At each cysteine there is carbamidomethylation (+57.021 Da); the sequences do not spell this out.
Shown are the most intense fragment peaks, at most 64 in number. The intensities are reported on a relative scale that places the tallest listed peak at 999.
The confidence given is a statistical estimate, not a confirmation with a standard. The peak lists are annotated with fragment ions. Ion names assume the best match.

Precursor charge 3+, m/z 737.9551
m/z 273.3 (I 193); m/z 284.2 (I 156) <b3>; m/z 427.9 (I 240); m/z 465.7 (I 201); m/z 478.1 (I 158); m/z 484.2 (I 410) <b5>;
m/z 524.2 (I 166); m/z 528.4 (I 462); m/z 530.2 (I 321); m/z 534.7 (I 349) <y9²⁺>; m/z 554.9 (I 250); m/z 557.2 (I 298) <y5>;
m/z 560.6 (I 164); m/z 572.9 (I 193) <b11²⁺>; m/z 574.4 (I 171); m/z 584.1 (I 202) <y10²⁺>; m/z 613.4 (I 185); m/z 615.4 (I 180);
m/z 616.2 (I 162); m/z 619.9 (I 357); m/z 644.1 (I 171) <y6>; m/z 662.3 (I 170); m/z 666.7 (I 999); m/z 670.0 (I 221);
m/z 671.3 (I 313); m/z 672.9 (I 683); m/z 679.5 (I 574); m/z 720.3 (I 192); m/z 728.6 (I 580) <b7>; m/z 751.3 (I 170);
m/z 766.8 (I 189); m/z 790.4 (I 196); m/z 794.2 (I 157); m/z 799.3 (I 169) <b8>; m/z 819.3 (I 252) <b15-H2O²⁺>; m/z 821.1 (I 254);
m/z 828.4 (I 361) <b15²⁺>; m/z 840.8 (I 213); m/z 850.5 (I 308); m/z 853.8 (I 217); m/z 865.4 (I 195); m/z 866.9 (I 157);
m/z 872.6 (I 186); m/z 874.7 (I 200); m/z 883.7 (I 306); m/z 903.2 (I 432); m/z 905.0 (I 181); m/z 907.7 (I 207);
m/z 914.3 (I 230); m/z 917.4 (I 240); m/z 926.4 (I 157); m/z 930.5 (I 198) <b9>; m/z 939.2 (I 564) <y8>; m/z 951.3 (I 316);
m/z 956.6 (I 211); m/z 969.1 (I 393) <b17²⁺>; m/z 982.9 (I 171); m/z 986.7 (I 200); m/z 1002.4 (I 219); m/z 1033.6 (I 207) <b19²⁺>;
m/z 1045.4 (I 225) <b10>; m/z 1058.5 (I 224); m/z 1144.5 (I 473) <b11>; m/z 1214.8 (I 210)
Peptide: SPVAEPFAMDVES[+79.9663]QSS[+79.9663]DGAK (likely) or SPVAEPFAMDVES[+79.9663]QS[+79.9663]SDGAK (unlikely) or SPVAEPFAMDVESQS[+79.9663]S[+79.9663]DGAK (unlikely)
The fragments leave the site open.

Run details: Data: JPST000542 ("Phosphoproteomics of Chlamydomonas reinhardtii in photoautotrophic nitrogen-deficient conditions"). Peptides were produced with trypsin as the protease. Acquired on LTQ Orbitrap. Fragments were measured at unit resolution, so match them within 0.5 m/z.